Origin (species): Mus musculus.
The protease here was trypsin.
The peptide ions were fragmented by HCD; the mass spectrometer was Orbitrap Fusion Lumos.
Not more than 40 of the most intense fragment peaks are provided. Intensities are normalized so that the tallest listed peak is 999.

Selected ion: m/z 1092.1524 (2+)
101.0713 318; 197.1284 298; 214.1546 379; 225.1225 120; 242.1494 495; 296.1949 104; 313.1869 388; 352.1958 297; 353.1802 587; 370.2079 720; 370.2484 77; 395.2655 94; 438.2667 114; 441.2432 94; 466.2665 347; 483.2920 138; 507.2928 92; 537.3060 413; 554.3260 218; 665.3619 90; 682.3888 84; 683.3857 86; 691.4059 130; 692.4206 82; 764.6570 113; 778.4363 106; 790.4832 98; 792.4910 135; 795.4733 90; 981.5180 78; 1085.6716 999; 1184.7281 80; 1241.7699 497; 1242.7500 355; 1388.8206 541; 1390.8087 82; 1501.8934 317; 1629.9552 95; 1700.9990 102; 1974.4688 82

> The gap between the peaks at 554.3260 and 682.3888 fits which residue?
Spacing 128.0628 -> glutamine (Q), residue mass 128.0586.

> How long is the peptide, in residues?
It contains 20 residues.

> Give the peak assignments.
y4+ at 507.2928 | y6+ +AL at 691.4059 | y7+ +V at 790.4832 | y10+ +PVV at 1085.6716 | y11+ +V at 1184.7281 | y12+ +G at 1241.7699 | y13+ +F at 1388.8206 | y14+ +L at 1501.8934 | y15+ +Q at 1629.9552 | y16+ +A at 1700.9990 | b2+ +QI at 242.1494 | b3+ +Q at 370.2079 | b4+ +I at 483.2920 | b5+ +A at 554.3260 | b6+ +Q at 682.3888 | b7+ +L at 795.4733 | b2-NH3+ at 225.1225 | b3-H2O+ at 352.1958 | b3-NH3+ at 353.1802 | b4-NH3+ at 466.2665 | b5-NH3+ at 537.3060 | b6-NH3+ at 665.3619 | b7-NH3+ at 778.4363 | a1+ at 101.0713 | a2+ at 214.1546 | internal VP at 197.1284 | internal VPV at 296.1949 | internal QIA at 313.1869 | internal VPVV at 395.2655 | internal QIAQ at 441.2432

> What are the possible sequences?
{"QIQIAQLFGVPVVVALNVFK": "very high, 99%"}

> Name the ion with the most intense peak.
The annotation at m/z 1085.6716 is y10+, which stands for the last 10 residues (PVVVALNVFK), charge 1+.